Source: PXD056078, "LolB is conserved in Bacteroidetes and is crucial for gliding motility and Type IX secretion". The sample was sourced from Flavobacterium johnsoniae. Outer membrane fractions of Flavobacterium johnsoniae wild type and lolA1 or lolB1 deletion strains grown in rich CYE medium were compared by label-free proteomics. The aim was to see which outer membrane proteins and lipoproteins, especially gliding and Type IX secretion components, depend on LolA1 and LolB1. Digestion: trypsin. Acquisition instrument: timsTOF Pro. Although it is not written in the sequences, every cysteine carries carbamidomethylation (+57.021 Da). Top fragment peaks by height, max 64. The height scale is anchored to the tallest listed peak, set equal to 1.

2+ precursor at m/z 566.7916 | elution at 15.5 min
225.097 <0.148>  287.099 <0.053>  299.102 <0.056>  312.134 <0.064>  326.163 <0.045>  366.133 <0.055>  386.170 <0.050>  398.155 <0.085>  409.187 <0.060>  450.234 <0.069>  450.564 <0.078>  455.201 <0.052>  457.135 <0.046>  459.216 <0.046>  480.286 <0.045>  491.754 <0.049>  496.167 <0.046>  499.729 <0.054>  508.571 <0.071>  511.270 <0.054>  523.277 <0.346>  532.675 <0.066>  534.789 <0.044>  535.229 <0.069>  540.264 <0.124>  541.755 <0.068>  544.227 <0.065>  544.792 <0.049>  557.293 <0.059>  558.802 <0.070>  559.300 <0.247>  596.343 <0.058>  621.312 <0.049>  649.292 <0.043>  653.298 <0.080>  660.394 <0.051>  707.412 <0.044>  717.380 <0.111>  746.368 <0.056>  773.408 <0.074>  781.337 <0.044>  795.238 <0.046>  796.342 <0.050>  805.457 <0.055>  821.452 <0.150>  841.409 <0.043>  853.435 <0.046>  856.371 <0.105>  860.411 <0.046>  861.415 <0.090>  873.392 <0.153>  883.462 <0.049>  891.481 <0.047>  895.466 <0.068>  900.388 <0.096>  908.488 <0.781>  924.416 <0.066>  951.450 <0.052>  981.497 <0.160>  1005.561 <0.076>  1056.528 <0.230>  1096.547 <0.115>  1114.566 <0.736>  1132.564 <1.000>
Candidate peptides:
- SHSNINYGIK, very strong
Matched intensity: 26%
Cleavages seen: 6 of 9
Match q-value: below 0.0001
Residues whose order the peaks leave open: I5-N6, Y7-G8, I9-K10
Annotated peaks:
mz,ion
480.286,y4
707.412,y6 +IN
821.452,y7 +N
908.488,y8 +S
523.277,y9^2 +H
225.097,b2 +SH
312.134,b3 +S
653.298,b6 +NIN
873.392,b8 +YG
856.371,b8-17